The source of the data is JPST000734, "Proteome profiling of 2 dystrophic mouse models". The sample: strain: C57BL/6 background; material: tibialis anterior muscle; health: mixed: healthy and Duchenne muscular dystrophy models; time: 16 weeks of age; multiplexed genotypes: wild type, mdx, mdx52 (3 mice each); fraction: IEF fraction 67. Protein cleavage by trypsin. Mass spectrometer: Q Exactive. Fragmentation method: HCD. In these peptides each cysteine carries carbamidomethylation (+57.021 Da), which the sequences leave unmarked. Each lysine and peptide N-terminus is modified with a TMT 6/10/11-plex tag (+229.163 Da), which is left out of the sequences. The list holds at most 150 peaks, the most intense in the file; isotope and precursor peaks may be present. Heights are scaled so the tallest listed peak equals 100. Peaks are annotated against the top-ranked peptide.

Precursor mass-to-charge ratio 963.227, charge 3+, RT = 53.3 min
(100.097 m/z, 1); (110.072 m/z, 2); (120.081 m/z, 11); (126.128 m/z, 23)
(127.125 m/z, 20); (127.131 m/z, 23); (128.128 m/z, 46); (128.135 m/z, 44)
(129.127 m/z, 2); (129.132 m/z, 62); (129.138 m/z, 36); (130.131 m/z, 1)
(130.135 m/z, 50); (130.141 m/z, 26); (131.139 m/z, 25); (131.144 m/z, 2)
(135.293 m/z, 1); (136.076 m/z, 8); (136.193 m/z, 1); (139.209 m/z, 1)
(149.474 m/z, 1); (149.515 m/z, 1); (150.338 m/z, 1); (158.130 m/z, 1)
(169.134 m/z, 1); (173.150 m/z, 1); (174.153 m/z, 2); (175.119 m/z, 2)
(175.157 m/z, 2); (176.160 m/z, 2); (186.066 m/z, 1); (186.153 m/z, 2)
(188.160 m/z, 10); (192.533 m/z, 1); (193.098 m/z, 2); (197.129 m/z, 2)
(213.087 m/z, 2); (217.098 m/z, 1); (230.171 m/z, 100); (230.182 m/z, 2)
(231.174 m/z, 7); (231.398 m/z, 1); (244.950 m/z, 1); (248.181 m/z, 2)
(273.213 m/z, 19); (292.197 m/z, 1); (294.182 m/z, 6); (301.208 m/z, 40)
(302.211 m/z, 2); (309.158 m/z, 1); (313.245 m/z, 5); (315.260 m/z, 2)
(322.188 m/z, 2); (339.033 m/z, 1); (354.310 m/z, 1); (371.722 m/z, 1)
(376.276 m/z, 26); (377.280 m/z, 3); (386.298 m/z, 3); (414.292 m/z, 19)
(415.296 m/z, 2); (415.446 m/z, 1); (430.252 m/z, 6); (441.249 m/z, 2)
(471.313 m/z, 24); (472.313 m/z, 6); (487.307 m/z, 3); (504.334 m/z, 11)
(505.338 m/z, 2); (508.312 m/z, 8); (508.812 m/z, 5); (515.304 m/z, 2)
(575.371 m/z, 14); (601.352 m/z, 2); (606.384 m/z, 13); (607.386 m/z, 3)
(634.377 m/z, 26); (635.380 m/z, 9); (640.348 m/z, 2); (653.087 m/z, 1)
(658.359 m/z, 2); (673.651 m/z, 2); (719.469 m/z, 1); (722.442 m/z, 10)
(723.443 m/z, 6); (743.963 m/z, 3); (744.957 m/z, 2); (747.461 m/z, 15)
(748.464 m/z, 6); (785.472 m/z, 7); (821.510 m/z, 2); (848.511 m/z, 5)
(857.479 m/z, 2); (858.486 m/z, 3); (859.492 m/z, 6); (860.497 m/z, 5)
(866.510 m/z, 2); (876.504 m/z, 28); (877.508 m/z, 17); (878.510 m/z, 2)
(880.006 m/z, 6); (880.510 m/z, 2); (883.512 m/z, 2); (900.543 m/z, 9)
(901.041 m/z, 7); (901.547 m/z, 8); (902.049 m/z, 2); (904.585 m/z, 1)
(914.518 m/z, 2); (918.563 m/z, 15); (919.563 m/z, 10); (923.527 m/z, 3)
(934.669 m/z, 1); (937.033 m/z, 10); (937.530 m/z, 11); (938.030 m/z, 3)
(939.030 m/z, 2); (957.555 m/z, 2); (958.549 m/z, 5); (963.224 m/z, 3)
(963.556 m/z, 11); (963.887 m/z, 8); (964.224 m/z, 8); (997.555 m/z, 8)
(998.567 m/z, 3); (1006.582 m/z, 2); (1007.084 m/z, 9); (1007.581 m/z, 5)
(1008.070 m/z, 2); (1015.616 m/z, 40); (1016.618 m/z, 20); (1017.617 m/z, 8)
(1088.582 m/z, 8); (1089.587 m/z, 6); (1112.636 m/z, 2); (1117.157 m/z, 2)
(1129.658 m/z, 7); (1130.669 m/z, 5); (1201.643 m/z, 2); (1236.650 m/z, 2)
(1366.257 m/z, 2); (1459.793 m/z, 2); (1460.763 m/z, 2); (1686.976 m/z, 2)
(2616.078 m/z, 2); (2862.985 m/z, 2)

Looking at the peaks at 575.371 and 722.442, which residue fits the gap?
Gap of 147.071 observed, consistent with residue mass 147.068 for phenylalanine (F).

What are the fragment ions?
120.081,F immonium
126.128,tag reporter
127.125,tag reporter
127.131,tag reporter
128.128,tag reporter
128.135,tag reporter
129.127,tag reporter
129.132,tag reporter
129.138,tag reporter
130.131,tag reporter
130.135,tag reporter
130.141,tag reporter
131.139,tag reporter
131.144,tag reporter
136.076,Y immonium
169.134,internal PV-CO
197.129,internal PV
213.087,internal PD
230.171,cleaved tag
231.174,cleaved tag iso1
273.213,a1
294.182,internal PPV
301.208,b1
302.211,b1 iso1
309.158,internal NPP
376.276,y1
377.280,y1 iso1
386.298,a2
414.292,b2
415.296,b2 iso1
441.249,internal PPVF
471.313,b3
472.313,b3 iso1
487.307,y2-NH3
504.334,y2
505.338,y2 iso1
508.312,y7^2
508.812,y7^2 iso1
575.371,y3
601.352,internal EKN
606.384,a4
607.386,a4 iso1
634.377,b4
635.380,b4 iso1
640.348,internal PPVFAQ
719.469,a5
722.442,y4
723.443,y4 iso1
743.963,y9^2
747.461,b5
748.464,b5 iso1
821.510,y5
848.511,a6
858.486,b6-H2O
876.504,b6
877.508,b6 iso1
878.510,b6 iso2
880.006,b12^2
880.510,b12^2 iso1
883.512,internal PDLAEK
900.543,y12^2
901.041,y12^2 iso1
901.547,y12^2 iso2
902.049,y12^2 iso3
918.563,y6
919.563,y6 iso1
937.033,b13^2
937.530,b13^2 iso1
938.030,b13^2 iso2
957.555,parent-NH3^3
963.224,parent^3
1006.582,y14^2
1015.616,y7
1016.618,y7 iso1
1017.617,y7 iso2
1088.582,b8
1089.587,b8 iso1
1112.636,y8-NH3
1129.658,y8
1130.669,y8 iso1

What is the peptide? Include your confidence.
ALGYLEPDLAEKNPPVFAQK (confidence 99%)

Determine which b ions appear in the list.
b1, b2, b3, b4, b5, b6, b8, b12 and b13.

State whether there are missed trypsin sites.
Number missed: 1, directly after K12.

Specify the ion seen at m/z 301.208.
The signal at m/z 301.208 corresponds to b1, namely the first residue (A), charge 1+.

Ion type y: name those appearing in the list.
y1, y2, y3, y4, y5, y6, y7, y8, y9, y12 and y14.